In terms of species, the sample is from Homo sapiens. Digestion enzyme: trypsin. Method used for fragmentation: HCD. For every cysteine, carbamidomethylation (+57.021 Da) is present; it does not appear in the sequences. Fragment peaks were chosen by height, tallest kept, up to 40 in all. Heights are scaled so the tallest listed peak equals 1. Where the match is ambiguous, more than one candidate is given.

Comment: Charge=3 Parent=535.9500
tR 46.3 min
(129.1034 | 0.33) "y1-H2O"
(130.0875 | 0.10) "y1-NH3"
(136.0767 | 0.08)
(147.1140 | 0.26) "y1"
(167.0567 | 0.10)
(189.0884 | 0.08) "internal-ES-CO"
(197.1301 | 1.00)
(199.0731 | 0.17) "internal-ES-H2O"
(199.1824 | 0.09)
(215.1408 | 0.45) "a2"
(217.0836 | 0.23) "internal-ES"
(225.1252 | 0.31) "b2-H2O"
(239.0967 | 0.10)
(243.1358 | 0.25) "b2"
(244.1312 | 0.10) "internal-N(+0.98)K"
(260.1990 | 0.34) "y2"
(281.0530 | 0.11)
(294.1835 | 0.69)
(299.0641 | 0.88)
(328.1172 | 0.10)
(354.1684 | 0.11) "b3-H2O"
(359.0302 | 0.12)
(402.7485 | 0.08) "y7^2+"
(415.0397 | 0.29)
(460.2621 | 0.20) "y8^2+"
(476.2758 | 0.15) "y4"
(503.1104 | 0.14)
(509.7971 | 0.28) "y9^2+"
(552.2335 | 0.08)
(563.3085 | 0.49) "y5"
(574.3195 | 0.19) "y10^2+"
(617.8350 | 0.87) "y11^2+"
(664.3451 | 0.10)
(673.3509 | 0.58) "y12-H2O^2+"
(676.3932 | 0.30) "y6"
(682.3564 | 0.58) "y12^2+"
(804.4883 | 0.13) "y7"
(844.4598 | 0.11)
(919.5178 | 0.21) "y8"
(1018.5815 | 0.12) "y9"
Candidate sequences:
1. ELESEVN(+0.98)KLSSELK | 99%
Mods: deamidation on N7
Elemental formula: C68H116N16O28
Monoisotopic mass: 1604.8145 Da
Bond coverage: 11 of 13
Protein: Fibroleukin (FGL2, Q14314)
Protein's organism: Homo sapiens
Precursor neutral mass: 1604.828 Da